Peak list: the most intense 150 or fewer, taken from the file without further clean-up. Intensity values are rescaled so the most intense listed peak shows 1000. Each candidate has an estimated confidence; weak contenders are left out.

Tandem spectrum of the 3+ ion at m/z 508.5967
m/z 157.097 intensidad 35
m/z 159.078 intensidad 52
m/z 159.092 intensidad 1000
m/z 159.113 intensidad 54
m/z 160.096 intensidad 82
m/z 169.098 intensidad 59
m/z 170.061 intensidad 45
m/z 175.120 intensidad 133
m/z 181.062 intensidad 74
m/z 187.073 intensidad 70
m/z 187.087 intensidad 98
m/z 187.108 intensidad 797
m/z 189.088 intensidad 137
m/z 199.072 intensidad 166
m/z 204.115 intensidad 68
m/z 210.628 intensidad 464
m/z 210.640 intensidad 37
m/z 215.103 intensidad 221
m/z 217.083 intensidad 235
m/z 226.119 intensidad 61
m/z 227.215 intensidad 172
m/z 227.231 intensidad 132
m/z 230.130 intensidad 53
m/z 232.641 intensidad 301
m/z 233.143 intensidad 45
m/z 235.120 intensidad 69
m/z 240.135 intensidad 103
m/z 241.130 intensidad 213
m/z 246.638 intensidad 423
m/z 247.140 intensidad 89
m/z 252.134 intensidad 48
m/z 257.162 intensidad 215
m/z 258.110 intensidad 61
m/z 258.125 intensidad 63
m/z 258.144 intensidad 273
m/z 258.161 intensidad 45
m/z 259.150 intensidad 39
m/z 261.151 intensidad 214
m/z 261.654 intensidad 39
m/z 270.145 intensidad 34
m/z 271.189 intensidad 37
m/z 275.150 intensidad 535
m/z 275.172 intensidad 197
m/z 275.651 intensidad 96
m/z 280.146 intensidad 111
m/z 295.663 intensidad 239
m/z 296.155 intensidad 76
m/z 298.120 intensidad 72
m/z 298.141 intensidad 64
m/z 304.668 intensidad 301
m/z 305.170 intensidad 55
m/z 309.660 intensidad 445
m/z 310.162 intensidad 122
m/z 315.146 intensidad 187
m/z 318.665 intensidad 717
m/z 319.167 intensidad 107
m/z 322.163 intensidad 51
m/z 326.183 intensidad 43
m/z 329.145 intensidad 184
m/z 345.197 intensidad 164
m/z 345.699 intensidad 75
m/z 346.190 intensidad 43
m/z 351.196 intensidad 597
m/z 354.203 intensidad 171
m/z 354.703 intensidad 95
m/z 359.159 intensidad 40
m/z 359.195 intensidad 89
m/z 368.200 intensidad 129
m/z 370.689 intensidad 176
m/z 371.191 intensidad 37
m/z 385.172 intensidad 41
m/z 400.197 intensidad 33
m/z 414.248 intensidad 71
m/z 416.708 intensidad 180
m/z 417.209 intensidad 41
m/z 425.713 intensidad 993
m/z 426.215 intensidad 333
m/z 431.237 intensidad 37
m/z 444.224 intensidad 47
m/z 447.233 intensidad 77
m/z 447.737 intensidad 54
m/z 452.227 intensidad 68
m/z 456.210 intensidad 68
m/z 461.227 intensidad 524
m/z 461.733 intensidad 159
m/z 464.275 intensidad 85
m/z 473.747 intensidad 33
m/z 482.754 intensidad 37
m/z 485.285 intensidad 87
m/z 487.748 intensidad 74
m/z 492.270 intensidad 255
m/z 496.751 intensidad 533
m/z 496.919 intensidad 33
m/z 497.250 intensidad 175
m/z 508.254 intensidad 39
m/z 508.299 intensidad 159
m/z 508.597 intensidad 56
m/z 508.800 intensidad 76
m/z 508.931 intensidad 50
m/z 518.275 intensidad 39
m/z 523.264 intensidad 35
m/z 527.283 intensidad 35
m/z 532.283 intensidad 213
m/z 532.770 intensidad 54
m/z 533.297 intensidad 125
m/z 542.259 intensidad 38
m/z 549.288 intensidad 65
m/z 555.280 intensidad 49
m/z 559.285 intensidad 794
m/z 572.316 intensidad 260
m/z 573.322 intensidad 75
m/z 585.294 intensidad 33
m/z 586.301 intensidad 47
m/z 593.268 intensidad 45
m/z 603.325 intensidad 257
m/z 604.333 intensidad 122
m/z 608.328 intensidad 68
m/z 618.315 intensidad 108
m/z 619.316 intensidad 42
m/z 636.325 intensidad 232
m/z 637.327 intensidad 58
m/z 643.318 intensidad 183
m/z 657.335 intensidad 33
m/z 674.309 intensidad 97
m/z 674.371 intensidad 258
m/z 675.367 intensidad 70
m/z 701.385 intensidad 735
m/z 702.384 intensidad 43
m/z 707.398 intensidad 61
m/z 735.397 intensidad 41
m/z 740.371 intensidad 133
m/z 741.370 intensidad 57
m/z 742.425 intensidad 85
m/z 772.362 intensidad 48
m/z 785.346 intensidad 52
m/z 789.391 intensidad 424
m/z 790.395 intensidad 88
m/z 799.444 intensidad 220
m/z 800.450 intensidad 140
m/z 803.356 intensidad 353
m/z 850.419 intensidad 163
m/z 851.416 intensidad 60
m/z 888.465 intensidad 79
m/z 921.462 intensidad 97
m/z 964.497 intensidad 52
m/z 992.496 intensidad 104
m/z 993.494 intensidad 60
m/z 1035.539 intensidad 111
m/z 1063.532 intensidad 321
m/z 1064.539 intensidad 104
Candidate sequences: {"TRPHGSVDAAAWQK": 0.99}
Formula: C66H102N22O20; Theoretical neutral mass: 1522.7641 Da; Precursor mass error: +2.8 ppm; Matched intensity: 58%; Order not shown by the fragments: T1-R2, Q13-K14
Labelled peaks: 159.078 internal DA-CO, 159.092 immonium W, 159.113 internal SV-CO, 160.096 immonium W isotope, 169.098 internal SV-H2O, 187.073 internal DA, 187.108 internal SV, 215.103 internal VD, 230.130 internal AW-CO, 235.120 internal PH, 241.130 b_2-NH3, 246.638 b_4++, 247.140 b_4++ isotope, 257.162 y_2-H2O, 258.110 internal DAA, 258.125 internal AW, 258.144 y_2-NH3, 258.161 b_2, 259.150 y_2-NH3 isotope, 275.150 b_5++, 275.172 y_2, 275.651 b_5++ isotope, 309.660 b_6-H2O++, 310.162 b_6-H2O++ isotope, 315.146 internal WQ, 318.665 b_6++, 319.167 b_6++ isotope, 329.145 internal DAAA, 359.159 internal GSVD, 359.195 b_7-H2O++, 368.200 b_7++, 400.197 internal AAAW, 416.708 b_8-H2O++, 417.209 b_8-H2O++ isotope, 425.713 b_8++, 426.215 b_8++ isotope, 444.224 y_3-NH3, 452.227 b_9-H2O++, 461.227 b_9++, 461.733 b_9++ isotope, 464.275 a_4, 487.748 b_10-H2O++, 492.270 b_4, 496.751 b_10++, 497.250 b_10++ isotope, 508.597 parent+++, 508.931 parent+++ isotope, 523.264 b_11-H2O++, 549.288 b_5, 585.294 y_11++, 586.301 y_5-NH3, 593.268 internal PHGSVD, 603.325 y_5, 608.328 a_6, 618.315 b_6-H2O, 619.316 b_6-H2O isotope, 636.325 b_6, 637.327 b_6 isotope, 657.335 y_6-NH3, 674.371 y_6, 707.398 a_7, 735.397 b_7, 772.362 y_7-NH3, 789.391 y_7, 790.395 y_7 isotope, 850.419 b_8, 851.416 b_8 isotope, 888.465 y_8, 921.462 b_9, 964.497 a_10, 992.496 b_10, 993.494 b_10 isotope, 1035.539 a_11, 1063.532 b_11, 1064.539 b_11 isotope
Likely also present: ESVPASEAVK (2+), giving 217.083 b_2, 533.297 y_5, 604.333 y_6, 701.385 y_7, 800.450 y_8

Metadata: Organism: Danio rerio. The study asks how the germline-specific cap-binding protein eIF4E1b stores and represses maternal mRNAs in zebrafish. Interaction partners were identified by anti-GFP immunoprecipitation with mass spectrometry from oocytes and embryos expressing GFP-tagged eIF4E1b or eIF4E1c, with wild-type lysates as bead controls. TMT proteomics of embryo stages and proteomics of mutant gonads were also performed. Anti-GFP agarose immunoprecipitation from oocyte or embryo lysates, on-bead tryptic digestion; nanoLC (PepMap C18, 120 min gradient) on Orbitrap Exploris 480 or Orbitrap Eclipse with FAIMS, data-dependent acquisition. The sample was digested using trypsin. Fragmentation type: HCD.